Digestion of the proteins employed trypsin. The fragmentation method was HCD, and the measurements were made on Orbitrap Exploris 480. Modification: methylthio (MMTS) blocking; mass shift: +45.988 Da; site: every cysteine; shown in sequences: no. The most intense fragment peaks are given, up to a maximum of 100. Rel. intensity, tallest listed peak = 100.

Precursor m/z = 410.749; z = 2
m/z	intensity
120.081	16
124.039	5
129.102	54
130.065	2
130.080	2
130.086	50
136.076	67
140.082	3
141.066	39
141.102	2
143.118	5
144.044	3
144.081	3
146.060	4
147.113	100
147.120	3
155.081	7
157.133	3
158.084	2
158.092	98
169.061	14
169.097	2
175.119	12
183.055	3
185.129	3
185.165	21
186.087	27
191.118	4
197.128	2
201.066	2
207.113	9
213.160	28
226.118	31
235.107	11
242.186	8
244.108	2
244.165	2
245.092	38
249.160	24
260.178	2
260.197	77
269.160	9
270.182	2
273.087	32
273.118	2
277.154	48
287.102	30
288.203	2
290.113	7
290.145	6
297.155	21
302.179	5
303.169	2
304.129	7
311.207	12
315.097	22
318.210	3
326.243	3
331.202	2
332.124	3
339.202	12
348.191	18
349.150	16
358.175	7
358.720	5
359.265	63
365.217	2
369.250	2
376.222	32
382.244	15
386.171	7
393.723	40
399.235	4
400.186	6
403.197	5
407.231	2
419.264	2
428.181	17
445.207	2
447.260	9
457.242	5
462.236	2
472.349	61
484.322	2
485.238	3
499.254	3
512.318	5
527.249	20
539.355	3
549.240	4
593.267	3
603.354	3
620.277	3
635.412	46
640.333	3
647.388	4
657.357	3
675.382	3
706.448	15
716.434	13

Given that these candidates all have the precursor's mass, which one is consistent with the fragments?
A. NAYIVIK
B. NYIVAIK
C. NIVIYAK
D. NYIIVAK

Answer: A

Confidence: 99%
Explained peaks: y1 +K at 147.113, y2 +I at 260.197, y3 +V at 359.265, y4 +I at 472.349, y5 +Y at 635.412, y5^2+ at 318.210, y6 +A at 706.448, b2 +NA at 186.087, b3 +Y at 349.150, b4 +I at 462.236, y1-18 at 129.102, y1-17 at 130.086, y2-18 at 242.186, b2-17 at 169.061, b3-17 at 332.124, b4-17 at 445.207, b6-17 at 657.357, a2 at 158.092, int. IV-28 at 185.165, int. AY-28 at 207.113, int. IV at 213.160, int. AY at 235.107, int. YI-28 at 249.160, int. YI at 277.154, int. IVI at 326.243, int. AYI at 348.191, int. YIV at 376.222, int. AYIV at 447.260, imm. Y at 136.076